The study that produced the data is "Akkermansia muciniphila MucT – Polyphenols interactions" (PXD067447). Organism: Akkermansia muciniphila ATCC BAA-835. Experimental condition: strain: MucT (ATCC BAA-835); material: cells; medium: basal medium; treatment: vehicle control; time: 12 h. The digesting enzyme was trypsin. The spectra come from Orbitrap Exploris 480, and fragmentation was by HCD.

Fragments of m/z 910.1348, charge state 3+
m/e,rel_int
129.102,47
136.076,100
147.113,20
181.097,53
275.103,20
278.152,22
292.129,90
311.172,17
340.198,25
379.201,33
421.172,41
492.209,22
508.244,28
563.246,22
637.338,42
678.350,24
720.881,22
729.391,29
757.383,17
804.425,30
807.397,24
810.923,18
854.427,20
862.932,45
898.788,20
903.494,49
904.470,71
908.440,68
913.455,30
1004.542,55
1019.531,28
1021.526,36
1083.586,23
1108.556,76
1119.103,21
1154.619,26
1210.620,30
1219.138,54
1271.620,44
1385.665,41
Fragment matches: 147.113: y1; 278.152: y2; 379.201: y3; 508.244: y4; 678.350: y6; 807.397: y7; 908.440: y8; 1021.526: y9; 1108.556: y10; 1271.620: y11; 1385.665: y12; 757.383: y13 2+; 862.932: y15 2+; 913.455: y16 2+; 1019.531: y18 2+; 1083.586: y19 2+; 1119.103: y20 2+; 1154.619: y21 2+; 1219.138: y22 2+; 292.129: b2; 421.172: b3; 492.209: b4; 563.246: b5; 804.425: b7; 903.494: b8; 1004.542: b9; 729.391: b13 2+; 810.923: b14 2+; 129.102: y1-H2O; 181.097: y3-H2O 2+; 1210.620: y22-NH3 2+; 275.103: b2-NH3; 720.881: b13-NH3 2+; 340.198: int. PNK; 136.076: Imm-Y
Peptide candidates:
1. YQEAAKLVTPNKNYSITEAVETMK (0.99)
Molecular formula: C120H194N30O40S
Calculated mass: 2727.3789 Da
Error: +1.3 ppm
Explained intensity: 89%
Cleavages seen: 20 of 23
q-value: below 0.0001
Protein match: Large ribosomal subunit protein uL1 (rplA, B2UQY5)
Location: 9-32